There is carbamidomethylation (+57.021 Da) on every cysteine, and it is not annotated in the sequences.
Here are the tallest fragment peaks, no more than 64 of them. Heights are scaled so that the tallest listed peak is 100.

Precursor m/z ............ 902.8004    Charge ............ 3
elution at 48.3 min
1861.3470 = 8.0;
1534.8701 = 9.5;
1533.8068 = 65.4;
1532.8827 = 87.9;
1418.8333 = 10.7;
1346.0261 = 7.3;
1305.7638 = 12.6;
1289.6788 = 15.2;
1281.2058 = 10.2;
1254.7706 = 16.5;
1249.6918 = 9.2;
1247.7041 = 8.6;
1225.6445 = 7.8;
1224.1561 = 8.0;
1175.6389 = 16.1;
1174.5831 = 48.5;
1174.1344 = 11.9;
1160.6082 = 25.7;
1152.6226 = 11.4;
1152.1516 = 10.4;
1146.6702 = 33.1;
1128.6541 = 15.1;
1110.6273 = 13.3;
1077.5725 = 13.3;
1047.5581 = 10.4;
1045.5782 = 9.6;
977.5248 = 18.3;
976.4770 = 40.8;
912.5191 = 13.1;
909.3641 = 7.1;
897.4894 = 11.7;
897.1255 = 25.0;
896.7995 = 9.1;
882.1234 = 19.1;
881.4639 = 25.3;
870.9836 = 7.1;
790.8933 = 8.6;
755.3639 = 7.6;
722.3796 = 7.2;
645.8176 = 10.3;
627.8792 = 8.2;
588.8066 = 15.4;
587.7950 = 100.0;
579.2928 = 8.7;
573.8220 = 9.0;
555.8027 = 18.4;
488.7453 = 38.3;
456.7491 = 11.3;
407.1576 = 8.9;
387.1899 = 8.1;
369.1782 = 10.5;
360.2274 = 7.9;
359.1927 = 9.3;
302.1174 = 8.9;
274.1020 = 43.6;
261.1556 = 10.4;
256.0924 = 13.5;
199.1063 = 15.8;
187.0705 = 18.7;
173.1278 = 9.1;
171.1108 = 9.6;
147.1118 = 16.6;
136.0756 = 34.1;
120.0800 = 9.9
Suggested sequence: GESIPIRLFLAGYDPTPTM[+15.9949]RDVNK - 90%
Calculated monoisotopic mass: 2705.3847 Da
Assigned peaks: 587.7950 -> y10^2, 1174.5831 -> y10, 274.1020 -> b3, 976.4770 -> y8, 488.7453 -> y8^2, 136.0756 -> imm Y, 1160.6082 -> y20^2, 881.4639 -> prec-CH4SO^3, 897.1255 -> prec-NH3^3, 187.0705 -> b2, 147.1118 -> y1, 199.1063 -> internal PT, 256.0924 -> b3-H2O, 456.7491 -> y8-CH4SO^2, 369.1782 -> b4-H2O, 261.1556 -> y2, 120.0800 -> imm F, 171.1108 -> internal PT-CO, 359.1927 -> a4, 896.7995 -> prec-H2O^3, 407.1576 -> internal AGYD, 387.1899 -> b4, 360.2274 -> y3

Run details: Organism: Homo sapiens. Protease used: trypsin. Fragment ions were generated by HCD.